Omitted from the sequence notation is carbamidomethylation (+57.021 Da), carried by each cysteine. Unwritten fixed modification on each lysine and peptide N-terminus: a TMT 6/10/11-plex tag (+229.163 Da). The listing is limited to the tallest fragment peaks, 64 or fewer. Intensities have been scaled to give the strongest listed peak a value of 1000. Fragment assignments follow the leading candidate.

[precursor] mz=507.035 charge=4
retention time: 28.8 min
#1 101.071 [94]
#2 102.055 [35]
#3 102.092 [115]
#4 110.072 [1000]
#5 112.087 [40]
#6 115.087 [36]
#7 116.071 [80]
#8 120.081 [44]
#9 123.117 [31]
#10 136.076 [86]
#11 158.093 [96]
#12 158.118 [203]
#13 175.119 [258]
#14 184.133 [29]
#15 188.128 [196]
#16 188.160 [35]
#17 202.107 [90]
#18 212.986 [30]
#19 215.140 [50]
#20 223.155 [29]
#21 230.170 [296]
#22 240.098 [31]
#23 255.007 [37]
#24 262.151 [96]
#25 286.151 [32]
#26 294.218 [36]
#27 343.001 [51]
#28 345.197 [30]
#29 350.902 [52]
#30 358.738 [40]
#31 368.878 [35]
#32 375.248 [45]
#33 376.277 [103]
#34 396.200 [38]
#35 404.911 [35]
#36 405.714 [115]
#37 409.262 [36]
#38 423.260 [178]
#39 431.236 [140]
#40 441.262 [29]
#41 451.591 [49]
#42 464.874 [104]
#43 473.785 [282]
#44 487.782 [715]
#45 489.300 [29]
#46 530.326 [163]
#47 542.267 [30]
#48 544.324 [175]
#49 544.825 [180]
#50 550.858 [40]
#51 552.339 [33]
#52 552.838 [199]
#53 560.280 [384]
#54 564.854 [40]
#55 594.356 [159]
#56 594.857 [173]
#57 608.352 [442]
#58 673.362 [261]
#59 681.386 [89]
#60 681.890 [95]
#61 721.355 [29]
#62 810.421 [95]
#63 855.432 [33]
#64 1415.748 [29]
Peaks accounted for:
175.119,y1
431.236,y3
560.280,y4
673.362,y5
810.421,y6
405.714,y6²⁺
294.218,b1²⁺
358.738,b2²⁺
423.260,b3²⁺
487.782,b4²⁺
544.324,b5²⁺
608.352,b6²⁺
451.591,b7³⁺
158.093,y1-NH3
286.151,y2-NH3
542.267,y4-H2O
101.071,Imm-Q
102.055,Imm-E
110.072,Imm-H
112.087,Imm-R-NH3
230.170,whole tag
544.825,b5²⁺ M+1
Peptide: KQ[Deamidated]EELQHLEQQR
Chance of being right: 99%
Runners-up: none
Modifications: deamidation on Q2
Molecular formula: C81[13C]8H147N23[15N]2O28
Intensity explained: 60%
Organism: Mus musculus
Precursor neutral mass: 2024.111 Da

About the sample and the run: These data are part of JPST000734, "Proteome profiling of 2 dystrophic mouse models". Source organism: Mus musculus. Experimental condition: strain: C57BL/6 background; material: tibialis anterior muscle; health: mixed: healthy and Duchenne muscular dystrophy models; multiplexed genotypes: wild type, mdx, mdx52 (3 mice each); fraction: IEF fraction 72. The peptides come from proteins digested with trypsin. Which instrument and fragmentation? Q Exactive and HCD.